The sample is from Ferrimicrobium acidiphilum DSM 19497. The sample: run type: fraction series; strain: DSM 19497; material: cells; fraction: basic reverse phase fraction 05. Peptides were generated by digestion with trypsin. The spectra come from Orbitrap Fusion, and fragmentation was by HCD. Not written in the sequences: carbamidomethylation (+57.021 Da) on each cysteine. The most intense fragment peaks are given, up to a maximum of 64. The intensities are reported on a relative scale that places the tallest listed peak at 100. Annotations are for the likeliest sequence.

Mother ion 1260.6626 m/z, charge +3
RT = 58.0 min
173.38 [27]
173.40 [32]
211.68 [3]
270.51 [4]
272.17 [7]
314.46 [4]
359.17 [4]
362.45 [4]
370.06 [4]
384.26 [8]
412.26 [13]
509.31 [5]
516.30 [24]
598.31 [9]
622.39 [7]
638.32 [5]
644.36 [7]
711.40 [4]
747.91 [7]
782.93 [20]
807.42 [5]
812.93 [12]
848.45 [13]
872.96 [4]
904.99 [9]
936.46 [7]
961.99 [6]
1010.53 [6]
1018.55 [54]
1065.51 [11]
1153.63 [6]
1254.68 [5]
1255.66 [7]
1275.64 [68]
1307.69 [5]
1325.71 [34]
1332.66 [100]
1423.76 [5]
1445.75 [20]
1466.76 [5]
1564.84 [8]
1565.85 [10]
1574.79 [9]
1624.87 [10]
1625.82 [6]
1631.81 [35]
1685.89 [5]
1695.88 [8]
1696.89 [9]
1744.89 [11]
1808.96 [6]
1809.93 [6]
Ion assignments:
m/z 272.17: y2 +PR
m/z 516.30: y4 +PF
m/z 644.36: y5 +Q
m/z 807.42: y6 +Y
m/z 936.46: y7 +E
m/z 1065.51: y8 +E
m/z 1275.64: y10 +PI
m/z 638.32: y10²⁺
m/z 1332.66: y11 +G
m/z 1445.75: y12 +L
m/z 1574.79: y13 +E
m/z 1631.81: y14 +G
m/z 1744.89: y15 +I
m/z 412.26: b5
m/z 509.31: b6 +P
m/z 622.39: b7 +L
m/z 1153.63: b12
m/z 1254.68: b13 +T
m/z 1325.71: b14 +A
m/z 1564.84: b17 +PAA
m/z 1695.88: b18 +M
m/z 1808.96: b19 +I
m/z 384.26: a5
m/z 359.17: int MIN
m/z 598.31: int PAAMIN
m/z 1565.85: b17 isotope
Top candidate: AVAGLPLGPTEFTAPAAMINLIGELGPIEEYQPFPR [99%]
Modified residues: none
Molecular formula: C175H271N41O50S
Matched intensity: 61%
Backbone bonds with an ion: 21 of 35
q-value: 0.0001
Protein: N5-carboxyaminoimidazole ribonucleotide synthase (purK, A0A0D8FUI0)
Protein positions: 279-314
Observed mass: 3778.966 Da